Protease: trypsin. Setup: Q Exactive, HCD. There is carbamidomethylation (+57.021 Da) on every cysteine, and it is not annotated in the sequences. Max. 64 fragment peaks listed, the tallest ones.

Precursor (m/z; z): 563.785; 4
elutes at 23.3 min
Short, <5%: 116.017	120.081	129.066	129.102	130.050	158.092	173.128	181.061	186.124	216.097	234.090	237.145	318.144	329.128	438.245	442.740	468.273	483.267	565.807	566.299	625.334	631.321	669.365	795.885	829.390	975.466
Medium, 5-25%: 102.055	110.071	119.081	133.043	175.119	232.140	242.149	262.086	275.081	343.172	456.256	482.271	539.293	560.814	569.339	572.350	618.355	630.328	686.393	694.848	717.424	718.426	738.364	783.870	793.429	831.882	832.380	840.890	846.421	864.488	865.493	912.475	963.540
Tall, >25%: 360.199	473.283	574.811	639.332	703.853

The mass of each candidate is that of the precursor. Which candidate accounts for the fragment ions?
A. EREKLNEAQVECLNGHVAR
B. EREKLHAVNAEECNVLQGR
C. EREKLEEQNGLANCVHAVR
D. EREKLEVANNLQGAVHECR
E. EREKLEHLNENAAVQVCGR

Result: B, EREKLHAVNAEECNVLQGR.

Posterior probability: 99%
Ion assignments:
a1: 102.055
imm(H): 110.071
imm(C(cam)): 133.043
y1-NH3: 158.092
y1: 175.119
y2: 232.140
y4^2: 237.145
int(LQ): 242.149
int(CN): 275.081
y3-NH3: 343.172
y3: 360.199
y4-NH3: 456.256
y4: 473.283
b8^2: 482.271
b9^2: 539.293
b10-H2O^2: 565.807
b10-NH3^2: 566.299
y5: 572.350
b10^2: 574.811
b11-H2O^2: 630.328
b11^2: 639.332
y6-NH3: 669.365
y6: 686.393
b12-H2O^2: 694.848
b12^2: 703.853
b13^2: 783.870
b6: 793.429
y7-NH3: 829.390
b14-H2O^2: 831.882
b14-NH3^2: 832.380
b14^2: 840.890
y7: 846.421
b8: 963.540
y8: 975.466